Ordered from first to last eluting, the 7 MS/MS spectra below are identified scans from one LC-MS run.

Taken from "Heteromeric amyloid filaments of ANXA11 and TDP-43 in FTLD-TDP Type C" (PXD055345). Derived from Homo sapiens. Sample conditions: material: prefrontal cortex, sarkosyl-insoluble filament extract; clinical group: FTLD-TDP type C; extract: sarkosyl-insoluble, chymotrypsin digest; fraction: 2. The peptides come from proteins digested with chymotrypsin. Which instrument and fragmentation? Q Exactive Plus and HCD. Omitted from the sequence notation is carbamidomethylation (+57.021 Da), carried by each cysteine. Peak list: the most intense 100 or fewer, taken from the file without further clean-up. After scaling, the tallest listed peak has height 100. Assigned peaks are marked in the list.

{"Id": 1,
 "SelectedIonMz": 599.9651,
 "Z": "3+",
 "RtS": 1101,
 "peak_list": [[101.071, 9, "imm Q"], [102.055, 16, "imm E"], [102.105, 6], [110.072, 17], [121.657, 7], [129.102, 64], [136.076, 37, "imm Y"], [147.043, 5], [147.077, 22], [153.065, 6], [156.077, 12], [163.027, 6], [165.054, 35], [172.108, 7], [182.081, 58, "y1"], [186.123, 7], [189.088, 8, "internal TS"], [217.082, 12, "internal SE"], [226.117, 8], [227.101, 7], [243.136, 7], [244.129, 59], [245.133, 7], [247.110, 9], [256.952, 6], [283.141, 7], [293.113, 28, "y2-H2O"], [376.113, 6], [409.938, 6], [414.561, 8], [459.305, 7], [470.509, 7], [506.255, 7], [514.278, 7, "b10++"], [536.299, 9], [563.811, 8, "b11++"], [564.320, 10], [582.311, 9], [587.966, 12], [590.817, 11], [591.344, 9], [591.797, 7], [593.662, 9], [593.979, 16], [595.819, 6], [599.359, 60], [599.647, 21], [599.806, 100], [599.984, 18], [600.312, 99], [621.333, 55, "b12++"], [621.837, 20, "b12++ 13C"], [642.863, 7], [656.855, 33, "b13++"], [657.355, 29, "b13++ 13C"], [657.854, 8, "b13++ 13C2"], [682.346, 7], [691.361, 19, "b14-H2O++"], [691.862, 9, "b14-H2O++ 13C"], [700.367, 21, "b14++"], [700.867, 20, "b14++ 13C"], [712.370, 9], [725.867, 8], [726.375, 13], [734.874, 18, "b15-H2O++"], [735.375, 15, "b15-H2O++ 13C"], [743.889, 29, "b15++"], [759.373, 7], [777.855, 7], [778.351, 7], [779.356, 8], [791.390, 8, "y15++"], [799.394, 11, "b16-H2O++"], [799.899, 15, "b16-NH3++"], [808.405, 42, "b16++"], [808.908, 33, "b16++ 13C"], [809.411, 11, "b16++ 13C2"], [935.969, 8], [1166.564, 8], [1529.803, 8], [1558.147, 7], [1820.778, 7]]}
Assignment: KSKRQTSGGPVDASSEY at M+1
Match confidence: confident

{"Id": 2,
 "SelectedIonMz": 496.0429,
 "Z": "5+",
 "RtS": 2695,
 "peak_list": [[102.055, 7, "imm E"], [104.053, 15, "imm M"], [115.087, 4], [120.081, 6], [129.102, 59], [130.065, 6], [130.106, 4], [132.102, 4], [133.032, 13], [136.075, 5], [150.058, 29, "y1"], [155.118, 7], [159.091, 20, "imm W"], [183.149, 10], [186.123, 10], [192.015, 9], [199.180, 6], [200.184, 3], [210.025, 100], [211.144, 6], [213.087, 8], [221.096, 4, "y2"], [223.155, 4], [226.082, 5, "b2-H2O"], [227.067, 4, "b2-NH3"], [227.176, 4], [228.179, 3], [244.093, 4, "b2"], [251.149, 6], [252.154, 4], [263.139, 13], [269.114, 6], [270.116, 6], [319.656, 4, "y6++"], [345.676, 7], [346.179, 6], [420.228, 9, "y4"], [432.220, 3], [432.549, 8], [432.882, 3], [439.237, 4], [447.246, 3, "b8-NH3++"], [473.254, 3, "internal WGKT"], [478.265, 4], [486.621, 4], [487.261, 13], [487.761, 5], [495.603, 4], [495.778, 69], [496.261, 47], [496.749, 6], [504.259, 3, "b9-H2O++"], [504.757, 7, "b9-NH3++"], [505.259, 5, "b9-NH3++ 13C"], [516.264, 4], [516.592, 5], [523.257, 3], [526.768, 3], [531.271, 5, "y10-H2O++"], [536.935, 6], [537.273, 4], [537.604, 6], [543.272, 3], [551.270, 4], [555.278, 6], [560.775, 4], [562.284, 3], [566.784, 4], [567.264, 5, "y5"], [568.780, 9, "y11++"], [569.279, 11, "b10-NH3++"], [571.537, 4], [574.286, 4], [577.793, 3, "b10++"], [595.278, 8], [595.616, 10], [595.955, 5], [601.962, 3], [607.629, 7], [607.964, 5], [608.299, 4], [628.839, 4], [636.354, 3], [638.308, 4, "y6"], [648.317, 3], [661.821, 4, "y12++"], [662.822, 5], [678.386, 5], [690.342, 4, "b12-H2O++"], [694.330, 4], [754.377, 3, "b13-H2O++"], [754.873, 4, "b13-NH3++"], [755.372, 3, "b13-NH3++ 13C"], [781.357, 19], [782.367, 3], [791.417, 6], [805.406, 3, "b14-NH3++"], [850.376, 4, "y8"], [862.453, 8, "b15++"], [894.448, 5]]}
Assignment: QDIKKPAEDEWGKTPDAM(ox)KAAM
Match confidence: confident

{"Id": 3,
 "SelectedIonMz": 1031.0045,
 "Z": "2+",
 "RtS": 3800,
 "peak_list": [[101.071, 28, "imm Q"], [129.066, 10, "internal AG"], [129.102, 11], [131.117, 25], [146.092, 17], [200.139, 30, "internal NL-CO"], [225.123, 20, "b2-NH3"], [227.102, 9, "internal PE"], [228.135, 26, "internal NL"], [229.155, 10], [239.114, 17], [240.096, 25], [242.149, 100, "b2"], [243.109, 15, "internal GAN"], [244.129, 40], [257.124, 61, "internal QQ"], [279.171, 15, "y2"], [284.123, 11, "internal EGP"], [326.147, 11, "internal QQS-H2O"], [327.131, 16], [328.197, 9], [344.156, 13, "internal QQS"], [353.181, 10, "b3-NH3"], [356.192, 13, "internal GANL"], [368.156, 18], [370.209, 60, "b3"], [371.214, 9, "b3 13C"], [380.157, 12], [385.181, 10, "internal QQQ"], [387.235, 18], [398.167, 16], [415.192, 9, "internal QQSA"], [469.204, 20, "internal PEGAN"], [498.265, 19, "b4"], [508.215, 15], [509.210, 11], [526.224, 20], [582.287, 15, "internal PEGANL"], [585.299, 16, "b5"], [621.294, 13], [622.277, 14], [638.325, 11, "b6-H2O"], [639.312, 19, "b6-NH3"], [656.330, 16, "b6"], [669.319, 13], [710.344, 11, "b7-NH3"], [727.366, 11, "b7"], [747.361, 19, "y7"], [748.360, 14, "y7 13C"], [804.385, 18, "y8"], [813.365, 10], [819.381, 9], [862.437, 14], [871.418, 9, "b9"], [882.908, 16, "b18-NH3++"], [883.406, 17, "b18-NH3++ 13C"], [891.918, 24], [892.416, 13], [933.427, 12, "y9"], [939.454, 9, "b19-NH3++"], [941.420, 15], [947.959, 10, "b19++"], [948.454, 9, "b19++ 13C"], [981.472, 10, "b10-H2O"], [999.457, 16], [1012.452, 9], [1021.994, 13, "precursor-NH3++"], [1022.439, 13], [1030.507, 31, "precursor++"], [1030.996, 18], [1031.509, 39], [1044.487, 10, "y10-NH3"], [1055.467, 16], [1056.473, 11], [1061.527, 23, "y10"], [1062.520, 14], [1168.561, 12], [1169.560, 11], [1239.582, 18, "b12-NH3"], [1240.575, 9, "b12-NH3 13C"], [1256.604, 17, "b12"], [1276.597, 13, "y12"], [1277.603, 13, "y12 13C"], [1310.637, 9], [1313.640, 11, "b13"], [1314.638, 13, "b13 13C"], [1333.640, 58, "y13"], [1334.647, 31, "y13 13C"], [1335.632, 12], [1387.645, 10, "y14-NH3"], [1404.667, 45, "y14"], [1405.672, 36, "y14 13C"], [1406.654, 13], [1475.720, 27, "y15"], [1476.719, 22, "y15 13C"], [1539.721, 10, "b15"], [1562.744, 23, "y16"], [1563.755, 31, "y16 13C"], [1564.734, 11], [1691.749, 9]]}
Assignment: LQQQSAAGSQKEGPEGANLF at M+1
Match confidence: confident

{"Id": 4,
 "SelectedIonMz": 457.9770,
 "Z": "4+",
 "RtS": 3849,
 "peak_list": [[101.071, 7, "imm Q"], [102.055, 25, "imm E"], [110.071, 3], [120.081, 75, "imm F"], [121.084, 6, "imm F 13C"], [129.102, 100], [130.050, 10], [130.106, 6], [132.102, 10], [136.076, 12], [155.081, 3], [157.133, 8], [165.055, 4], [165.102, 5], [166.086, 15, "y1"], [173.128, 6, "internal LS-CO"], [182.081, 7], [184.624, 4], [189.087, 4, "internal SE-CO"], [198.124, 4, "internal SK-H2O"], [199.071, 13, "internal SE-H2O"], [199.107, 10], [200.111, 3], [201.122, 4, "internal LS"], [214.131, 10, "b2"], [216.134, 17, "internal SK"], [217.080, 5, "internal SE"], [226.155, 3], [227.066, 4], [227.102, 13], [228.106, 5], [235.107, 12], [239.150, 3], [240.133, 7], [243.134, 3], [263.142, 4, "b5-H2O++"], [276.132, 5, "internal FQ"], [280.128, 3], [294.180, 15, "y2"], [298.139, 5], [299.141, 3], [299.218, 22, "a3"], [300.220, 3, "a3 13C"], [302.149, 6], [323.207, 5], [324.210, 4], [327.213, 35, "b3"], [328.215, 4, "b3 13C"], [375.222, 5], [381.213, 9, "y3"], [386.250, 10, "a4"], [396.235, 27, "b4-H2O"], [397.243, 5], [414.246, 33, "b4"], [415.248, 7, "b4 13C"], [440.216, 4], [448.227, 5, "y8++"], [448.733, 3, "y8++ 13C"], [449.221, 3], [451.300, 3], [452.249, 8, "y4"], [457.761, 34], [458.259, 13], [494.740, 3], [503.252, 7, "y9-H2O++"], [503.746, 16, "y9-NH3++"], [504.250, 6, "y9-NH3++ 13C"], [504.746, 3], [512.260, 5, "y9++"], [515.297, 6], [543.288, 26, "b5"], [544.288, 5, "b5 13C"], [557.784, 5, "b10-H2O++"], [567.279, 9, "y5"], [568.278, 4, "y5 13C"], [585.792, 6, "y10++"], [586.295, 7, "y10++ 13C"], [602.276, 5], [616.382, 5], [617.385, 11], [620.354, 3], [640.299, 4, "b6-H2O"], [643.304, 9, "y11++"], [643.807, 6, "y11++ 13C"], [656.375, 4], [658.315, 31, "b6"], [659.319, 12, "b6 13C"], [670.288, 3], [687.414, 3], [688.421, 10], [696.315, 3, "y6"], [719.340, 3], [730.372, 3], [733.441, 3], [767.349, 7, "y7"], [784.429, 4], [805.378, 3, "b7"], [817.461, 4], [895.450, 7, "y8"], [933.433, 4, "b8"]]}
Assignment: RGLSEDFQKAEDASKF at M+1
Match confidence: confident

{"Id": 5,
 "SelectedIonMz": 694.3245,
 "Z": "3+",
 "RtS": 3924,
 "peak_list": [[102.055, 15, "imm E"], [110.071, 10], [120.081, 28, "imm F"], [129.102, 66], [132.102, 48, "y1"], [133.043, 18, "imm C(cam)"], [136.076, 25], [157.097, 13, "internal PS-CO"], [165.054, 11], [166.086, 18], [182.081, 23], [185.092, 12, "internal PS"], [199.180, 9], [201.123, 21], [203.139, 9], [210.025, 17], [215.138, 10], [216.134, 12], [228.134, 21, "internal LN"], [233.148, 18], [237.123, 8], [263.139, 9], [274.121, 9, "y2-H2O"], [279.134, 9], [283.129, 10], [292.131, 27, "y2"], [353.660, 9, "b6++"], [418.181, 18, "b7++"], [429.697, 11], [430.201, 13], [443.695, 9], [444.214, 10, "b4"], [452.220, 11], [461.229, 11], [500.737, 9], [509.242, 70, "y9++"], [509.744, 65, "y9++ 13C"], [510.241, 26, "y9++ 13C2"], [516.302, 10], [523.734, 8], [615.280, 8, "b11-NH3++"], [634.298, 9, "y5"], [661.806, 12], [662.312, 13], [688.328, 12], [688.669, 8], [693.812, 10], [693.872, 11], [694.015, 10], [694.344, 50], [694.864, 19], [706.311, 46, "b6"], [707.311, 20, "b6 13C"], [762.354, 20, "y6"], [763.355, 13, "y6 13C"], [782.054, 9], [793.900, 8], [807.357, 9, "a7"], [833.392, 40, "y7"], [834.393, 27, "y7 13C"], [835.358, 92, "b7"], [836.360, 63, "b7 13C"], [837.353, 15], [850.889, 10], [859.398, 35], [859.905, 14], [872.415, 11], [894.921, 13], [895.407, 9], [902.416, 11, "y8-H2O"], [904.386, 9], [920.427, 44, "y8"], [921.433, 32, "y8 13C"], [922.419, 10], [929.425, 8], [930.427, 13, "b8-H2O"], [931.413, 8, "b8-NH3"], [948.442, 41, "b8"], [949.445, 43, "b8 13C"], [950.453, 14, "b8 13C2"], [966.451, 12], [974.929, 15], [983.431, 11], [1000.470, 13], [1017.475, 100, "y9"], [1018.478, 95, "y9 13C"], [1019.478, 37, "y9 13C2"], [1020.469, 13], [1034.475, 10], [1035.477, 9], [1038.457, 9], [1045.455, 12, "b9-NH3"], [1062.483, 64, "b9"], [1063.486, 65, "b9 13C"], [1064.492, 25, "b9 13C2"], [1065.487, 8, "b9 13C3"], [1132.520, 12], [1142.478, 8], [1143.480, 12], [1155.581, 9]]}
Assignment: TGREFDELNPSAQRDACL at M+2
Match confidence: probable
Lower-ranked matches: TGREFDELN(deam)PSAQRDACL at M+1 (unlikely)
Deamidation and a 13C precursor both add about 1 Da.

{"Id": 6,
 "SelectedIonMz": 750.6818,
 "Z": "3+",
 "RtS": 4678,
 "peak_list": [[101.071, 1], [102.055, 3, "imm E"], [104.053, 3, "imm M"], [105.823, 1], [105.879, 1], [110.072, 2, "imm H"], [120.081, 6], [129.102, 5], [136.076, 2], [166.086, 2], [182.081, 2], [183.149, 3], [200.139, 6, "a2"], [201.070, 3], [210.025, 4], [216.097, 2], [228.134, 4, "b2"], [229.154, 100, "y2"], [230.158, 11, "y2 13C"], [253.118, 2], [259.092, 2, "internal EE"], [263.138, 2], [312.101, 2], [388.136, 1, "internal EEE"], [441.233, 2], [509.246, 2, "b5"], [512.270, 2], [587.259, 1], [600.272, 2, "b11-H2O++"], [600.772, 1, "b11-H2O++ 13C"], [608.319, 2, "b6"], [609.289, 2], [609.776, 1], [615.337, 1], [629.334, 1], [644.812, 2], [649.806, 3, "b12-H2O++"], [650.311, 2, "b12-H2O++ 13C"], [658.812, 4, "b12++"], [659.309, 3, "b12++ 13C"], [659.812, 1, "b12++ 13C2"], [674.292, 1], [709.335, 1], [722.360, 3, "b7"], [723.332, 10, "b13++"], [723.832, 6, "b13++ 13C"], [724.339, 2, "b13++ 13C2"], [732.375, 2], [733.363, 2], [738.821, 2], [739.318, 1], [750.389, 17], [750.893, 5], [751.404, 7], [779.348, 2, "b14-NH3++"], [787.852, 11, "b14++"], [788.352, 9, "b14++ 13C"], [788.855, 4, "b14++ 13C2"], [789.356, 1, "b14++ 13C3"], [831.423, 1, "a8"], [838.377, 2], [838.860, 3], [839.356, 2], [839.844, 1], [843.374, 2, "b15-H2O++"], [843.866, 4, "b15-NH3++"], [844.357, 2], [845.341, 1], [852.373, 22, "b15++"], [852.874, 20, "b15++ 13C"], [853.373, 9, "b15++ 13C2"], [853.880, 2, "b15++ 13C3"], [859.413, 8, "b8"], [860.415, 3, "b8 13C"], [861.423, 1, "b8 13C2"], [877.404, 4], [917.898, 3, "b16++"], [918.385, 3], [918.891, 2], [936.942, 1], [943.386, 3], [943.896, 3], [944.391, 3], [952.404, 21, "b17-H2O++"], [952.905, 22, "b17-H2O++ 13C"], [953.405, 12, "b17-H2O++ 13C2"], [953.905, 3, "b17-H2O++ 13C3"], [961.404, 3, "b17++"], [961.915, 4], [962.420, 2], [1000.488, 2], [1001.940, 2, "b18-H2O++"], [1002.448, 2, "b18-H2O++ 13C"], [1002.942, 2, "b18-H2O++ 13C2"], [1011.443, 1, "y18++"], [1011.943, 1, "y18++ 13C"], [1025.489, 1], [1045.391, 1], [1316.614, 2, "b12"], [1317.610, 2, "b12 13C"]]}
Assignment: NISGHVNHPCTVEEEMSVPL at M+1
Match confidence: confident

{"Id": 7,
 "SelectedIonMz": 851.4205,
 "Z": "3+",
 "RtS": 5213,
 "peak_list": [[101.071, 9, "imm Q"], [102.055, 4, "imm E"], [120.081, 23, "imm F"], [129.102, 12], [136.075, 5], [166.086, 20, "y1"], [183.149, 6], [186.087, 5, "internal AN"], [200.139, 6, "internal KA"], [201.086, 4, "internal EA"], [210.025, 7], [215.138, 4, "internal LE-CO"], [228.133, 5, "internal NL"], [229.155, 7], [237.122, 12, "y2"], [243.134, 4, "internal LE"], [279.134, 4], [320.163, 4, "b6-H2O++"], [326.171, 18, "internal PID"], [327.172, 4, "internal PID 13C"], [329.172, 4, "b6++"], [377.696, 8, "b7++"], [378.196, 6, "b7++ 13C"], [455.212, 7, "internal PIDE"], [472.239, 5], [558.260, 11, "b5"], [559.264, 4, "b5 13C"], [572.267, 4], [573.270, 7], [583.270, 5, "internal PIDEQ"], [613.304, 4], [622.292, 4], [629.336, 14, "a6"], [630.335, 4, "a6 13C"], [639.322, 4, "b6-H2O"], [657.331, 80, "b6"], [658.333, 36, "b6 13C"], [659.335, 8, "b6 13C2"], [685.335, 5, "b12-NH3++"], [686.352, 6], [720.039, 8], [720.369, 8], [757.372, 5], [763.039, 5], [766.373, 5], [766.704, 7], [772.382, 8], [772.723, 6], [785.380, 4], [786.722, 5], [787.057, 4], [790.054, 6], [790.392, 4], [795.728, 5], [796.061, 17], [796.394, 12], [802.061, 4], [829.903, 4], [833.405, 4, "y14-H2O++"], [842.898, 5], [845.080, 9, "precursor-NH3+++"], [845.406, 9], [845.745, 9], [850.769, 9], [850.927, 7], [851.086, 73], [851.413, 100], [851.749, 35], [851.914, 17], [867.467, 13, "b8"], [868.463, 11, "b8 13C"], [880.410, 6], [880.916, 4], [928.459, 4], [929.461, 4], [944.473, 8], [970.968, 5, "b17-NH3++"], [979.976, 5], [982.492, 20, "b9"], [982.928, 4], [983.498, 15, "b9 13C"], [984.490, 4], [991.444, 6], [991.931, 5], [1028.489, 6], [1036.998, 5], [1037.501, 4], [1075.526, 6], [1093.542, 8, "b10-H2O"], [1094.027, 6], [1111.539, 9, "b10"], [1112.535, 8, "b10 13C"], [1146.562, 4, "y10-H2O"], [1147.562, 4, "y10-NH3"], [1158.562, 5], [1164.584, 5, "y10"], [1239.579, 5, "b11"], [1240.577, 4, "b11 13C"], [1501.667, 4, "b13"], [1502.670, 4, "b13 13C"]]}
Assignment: RNGETVPIDEQFDKEKANLEAF at M+2
Match confidence: confident